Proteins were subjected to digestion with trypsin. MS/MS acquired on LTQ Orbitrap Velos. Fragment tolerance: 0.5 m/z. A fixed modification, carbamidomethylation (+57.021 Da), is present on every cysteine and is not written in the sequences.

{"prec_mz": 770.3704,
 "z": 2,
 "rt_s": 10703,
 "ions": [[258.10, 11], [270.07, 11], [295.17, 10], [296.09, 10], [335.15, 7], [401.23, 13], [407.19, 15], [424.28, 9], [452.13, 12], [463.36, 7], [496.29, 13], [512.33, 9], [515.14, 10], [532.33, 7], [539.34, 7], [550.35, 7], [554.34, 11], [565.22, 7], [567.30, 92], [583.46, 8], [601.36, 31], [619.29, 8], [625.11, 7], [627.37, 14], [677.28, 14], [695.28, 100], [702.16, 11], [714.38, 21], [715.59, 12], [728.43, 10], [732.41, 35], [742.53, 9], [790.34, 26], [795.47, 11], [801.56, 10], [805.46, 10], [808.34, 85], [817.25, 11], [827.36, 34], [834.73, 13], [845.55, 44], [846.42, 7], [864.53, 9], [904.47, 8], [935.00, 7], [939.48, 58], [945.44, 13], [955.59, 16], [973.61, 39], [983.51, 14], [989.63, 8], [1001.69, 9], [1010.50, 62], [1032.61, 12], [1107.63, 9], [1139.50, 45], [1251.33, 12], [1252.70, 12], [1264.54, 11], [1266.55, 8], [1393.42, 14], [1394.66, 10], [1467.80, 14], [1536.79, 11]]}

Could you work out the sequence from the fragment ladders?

The precursor, m/z 770.3704 with charge state 2+, has neutral mass 1538.726 Da.

y series (read from the C-terminus; start 19.018, water plus a proton):
y? 407.19: +388.17 = a gap that this step does not resolve
y? 567.30: +160.11 = C(+57.02)
y? 695.28: +127.98 = K/Q
y? 808.34: +113.06 = L/I
y? 939.48: +131.14 = M
y? 1010.50: +71.02 = A
y? 1139.50: +129.00 = E
y? 1252.70: +113.20 = L/I
Intact peptide (MH+) less the final y ion: 287.03 = a gap, perhaps M + R, or T + W

b ladder, read from the N-terminal end, beginning with a proton (1.007):
b? 401.23: +400.22 = a gap that this step does not resolve
b? 601.36: +200.13 = a gap, perhaps A + E, or L/I + S, or T + V
b? 732.41: +131.05 = M
b? 845.55: +113.14 = L/I
b? 973.61: +128.06 = K/Q
b? 1264.54: +290.93 = a gap, perhaps C(+57.02) + M, or K/Q + Y
Delta (MH+ - H2O - last b): 257.18 = a gap, perhaps A + W, or C(+57.02) + P, or E + K/Q, or R + T

Joining the ladders at b 1264.54 and y 407.19: 130.99 = M

What the steps support is [gap 287.03]LEAML(K/Q)CM[gap 257.18]; they leave the rest open. Each L may be isoleucine.

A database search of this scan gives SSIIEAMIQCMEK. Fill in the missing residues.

287.03 = SSI (calculated 287.148)
257.18 = EK (calculated 257.138)
Peptide mass: 1538.714 Da (calculated).

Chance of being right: 0.99
Fragment matches:
258.10  y2-H2O
401.23  b4
407.19  y3
512.33  b5-H2O
550.35  y4-NH3
567.30  y4
601.36  b6
677.28  y5-H2O
695.28  y5
714.38  b7-H2O
732.41  b7
790.34  y6-H2O
808.34  y6
845.55  b8
846.42  b8 iso1
939.48  y7
955.59  b9-H2O
973.61  b9
1010.50  y8
1139.50  y9
1252.70  y10
1264.54  b11